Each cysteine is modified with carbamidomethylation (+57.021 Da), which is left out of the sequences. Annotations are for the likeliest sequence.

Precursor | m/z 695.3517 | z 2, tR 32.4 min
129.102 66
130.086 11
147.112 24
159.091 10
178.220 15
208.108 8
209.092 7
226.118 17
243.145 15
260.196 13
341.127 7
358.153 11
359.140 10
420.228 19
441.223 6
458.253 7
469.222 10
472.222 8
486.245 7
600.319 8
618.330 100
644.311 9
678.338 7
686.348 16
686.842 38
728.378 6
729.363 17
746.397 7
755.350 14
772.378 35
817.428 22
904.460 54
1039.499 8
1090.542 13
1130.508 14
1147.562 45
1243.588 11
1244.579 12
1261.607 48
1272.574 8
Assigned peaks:
129.102  y1-H2O
130.086  y1-NH3
147.112  y1
159.091  imm W
226.118  b2-NH3
243.145  b2
260.196  y2
341.127  int PTC-H2O
358.153  int NGW
359.140  int PTC
420.228  y3
458.253  a4
469.222  b4-NH3
472.222  int PTCI
486.245  b4
600.319  y5-H2O
618.330  y5
644.311  b6
686.348  precursor-H2O++
686.842  precursor-NH3++
728.378  y6-H2O
729.363  y6-NH3
746.397  y6
755.350  b7-NH3
772.378  b7
817.428  y7
904.460  y8
1090.542  y9
1130.508  b10
1147.562  y10
1243.588  b11
1244.579  y11-NH3
1261.607  y11
Sequence: KNGWSAQPTCIK - confident, 99%
Molecular formula: C60H96N18O18S | Share of listed intensity explained: 92%

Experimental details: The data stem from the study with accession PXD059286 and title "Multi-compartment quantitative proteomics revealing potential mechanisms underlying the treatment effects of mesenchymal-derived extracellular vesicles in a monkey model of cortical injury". The sample derives from Macaca mulatta. Sample details: material: depleted plasma; health: cortical injury of primary motor cortex; time: 14 days after injury (before second infusion). The sample was digested using trypsin. Acquisition: HCD on Orbitrap Fusion Lumos.